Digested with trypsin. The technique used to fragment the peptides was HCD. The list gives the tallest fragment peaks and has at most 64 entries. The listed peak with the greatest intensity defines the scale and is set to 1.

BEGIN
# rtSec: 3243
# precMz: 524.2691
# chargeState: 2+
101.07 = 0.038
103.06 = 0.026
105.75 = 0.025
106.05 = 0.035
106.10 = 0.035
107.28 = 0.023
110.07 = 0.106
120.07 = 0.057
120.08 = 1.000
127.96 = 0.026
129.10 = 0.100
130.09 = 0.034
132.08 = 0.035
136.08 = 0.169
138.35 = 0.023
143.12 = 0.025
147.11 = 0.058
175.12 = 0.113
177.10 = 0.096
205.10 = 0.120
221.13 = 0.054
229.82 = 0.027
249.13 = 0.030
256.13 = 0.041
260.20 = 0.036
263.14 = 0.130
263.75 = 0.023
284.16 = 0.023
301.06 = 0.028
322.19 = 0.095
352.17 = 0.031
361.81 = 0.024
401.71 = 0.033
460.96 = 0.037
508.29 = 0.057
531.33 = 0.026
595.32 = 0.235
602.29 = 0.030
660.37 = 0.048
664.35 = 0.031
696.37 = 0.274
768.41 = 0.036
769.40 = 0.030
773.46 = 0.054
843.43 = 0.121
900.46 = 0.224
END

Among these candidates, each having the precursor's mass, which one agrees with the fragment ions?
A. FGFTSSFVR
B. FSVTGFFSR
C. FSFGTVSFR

A (FGFTSSFVR). Totals of matched b and y ions: 8 for A, 2 for B and 4 for C.

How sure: very high
Fragment assignments:
120.08	F immonium
175.12	y1
177.10	a2
205.10	b2
221.13	FT-CO internal
249.13	FT internal
352.17	b3
508.29	y4
595.32	y5
696.37	y6
843.43	y7
900.46	y8